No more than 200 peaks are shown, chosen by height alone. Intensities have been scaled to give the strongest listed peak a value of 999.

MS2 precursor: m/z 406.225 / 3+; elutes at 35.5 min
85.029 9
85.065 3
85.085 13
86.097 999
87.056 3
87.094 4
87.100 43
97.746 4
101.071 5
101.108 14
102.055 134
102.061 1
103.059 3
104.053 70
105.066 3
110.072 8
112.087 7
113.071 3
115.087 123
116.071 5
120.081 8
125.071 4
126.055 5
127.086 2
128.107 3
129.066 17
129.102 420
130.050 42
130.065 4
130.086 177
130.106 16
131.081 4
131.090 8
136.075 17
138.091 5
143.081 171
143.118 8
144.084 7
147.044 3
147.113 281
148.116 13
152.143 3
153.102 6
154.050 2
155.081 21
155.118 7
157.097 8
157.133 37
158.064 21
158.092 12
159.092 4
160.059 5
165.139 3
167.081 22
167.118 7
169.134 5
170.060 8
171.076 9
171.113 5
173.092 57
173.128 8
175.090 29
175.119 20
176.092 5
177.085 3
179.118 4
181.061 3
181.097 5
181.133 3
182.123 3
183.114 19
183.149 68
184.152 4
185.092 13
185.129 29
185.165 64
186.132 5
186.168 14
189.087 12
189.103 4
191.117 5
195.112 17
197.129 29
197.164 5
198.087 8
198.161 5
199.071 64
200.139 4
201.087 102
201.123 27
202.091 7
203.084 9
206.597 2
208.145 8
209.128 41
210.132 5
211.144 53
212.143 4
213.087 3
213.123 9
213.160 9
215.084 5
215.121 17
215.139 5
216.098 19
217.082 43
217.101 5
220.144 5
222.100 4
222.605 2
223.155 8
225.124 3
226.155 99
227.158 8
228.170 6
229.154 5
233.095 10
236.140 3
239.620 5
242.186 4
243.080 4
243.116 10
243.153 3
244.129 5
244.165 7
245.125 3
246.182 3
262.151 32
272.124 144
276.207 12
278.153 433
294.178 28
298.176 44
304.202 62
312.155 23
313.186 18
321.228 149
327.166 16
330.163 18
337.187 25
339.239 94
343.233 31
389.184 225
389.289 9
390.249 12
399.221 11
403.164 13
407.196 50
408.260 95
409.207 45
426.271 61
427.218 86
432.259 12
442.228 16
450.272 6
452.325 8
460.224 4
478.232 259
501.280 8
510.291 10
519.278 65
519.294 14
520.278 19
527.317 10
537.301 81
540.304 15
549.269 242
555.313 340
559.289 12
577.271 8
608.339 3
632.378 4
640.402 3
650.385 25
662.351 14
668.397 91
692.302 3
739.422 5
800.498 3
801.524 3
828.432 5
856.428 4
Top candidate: KPLSELAAEMK
Probability: 0.99
PTMs: none | Bond coverage: 8 of 10 | Source protein: Phosphoglucosamine mutase (glmM, A0A0B6APV2) | Position in protein: 357-367 | Precursor neutral mass: 1215.653 Da | Residues whose order the peaks leave open: K1-P2, A8-E9
Peaks accounted for:
y1+ +K	147.113
y2+ +M	278.153
y4+ +AE	478.232
y4++	239.620
y5+ +A	549.269
y6+ +L	662.351
b2+ +KP	226.155
b3+ +L	339.239
b4+ +S	426.271
b5+ +E	555.313
b6+ +L	668.397
y1-H2O+	129.102
y1-NH3+	130.086
y3-H2O+	389.184
y4-H2O+	460.224
b2-H2O+	208.145
b2-NH3+	209.128
b2-NH3++	105.066
b3-H2O+	321.228
b4-H2O+	408.260
b5-H2O+	537.301
b6-H2O+	650.385
a1+	101.108
a2+	198.161
a5+	527.317
a6+	640.402
internal AA-CO	115.087
internal AA	143.081
internal LA-CO	157.133
internal AE-CO	173.092
internal LS-CO	173.128
internal LS-H2O	183.114
internal PL-CO	183.149
internal LA	185.129
internal SE-CO	189.087
internal SE-H2O	199.071
internal AE	201.087
internal LS	201.123
internal PL	211.144
internal SE	217.082
internal AAE	272.124
internal PLS	298.176
internal LSE-H2O	312.155
internal LSE	330.163
internal AAEM	403.164
internal PLSE	427.218
internal PLSEL	540.304
imm. L/I	86.097
imm. E	102.055
imm. M	104.053
imm. L/I isotope	87.100
imm. E isotope	103.059
y1-NH3+ isotope	131.090
internal AA isotope	144.084
y1+ isotope	148.116
internal PL-CO isotope	184.152
internal LA isotope	186.132
internal AE isotope	202.091
b2-NH3+ isotope	210.132
b2+ isotope	227.158

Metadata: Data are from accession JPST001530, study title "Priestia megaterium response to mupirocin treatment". Biological source: Priestia megaterium NBRC 15308 = ATCC 14581. Sample conditions: strain: NBRC 15308 (ATCC 14581). Proteins were subjected to digestion with trypsin. The data come from Q Exactive.